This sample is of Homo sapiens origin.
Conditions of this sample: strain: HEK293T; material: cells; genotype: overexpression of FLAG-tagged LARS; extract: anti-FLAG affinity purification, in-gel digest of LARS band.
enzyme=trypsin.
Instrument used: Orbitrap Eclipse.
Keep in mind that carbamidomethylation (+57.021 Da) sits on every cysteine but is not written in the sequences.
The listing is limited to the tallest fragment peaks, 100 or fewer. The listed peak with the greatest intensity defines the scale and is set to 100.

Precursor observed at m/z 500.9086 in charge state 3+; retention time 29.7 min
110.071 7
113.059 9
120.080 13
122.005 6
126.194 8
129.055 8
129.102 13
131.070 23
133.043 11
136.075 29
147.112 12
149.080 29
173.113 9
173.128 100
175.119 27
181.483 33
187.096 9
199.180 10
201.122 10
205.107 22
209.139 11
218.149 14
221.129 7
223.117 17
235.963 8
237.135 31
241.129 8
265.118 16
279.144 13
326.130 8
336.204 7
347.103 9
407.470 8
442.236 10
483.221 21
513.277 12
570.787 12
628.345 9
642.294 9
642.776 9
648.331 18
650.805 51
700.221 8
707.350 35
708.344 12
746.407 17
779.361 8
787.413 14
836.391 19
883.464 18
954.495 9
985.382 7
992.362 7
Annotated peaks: y1 147.112; y2 218.149; y7 746.407; y8 883.464; y8(2+) 442.236; y9 954.495; y10(2+) 513.277; y11(2+) 570.787; y12(2+) 650.805; y13(2+) 707.350; b2 201.122; b12(2+) 642.294; y1-H2O 129.102; a2 173.128; int. CDA 347.103; imm. H 110.071; imm. C(cam) 133.043
Match: SLCDAAHAQTEVAK
Match probability: 0.99
Competing matches: none found
Modified residues: only the fixed ones
Calculated mass: 1499.7038 Da
Backbone bonds with an ion: 9 of 13
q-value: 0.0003
Taxon: Homo sapiens
Measured neutral mass: 1499.704 Da